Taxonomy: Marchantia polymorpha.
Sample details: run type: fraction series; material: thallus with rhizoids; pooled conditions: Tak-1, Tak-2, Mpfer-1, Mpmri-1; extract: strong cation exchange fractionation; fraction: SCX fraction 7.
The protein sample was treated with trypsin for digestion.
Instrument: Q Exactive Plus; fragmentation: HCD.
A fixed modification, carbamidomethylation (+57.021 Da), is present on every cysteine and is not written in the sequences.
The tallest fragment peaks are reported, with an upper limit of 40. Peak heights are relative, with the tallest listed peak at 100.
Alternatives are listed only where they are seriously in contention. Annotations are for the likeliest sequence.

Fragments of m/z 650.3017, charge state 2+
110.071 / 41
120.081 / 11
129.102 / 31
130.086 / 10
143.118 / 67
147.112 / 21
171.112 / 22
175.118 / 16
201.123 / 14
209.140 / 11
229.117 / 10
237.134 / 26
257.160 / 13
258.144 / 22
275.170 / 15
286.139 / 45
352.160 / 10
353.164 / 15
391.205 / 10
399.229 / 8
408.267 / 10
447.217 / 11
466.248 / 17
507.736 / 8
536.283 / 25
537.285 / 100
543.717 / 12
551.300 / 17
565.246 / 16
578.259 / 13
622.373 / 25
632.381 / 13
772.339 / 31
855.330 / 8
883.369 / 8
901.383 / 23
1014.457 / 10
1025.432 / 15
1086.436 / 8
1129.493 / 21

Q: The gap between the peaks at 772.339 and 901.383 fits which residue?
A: The separation is 129.044, consistent with glutamate (E) at residue mass 129.043.

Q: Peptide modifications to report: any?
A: Nope.

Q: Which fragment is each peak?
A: 147.112 [y1], 275.170 [y2], 447.217 [y4], 578.259 [y5], 772.339 [y7], 901.383 [y8], 1014.457 [y9], 507.736 [y9(2+)], 1129.493 [y10], 565.246 [y10(2+)], 171.112 [b2], 286.139 [b3], 1025.432 [b10], 129.102 [y1-H2O], 130.086 [y1-NH3], 257.160 [y2-H2O], 883.369 [y8-H2O], 143.118 [a2], 258.144 [a3], 201.123 [int ID-CO], 229.117 [int ID], 110.071 [imm(H)]

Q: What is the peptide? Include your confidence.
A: GIDLEGHMGDQK
Probability correct: 99%
Lower-ranked matches: none

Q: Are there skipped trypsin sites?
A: None.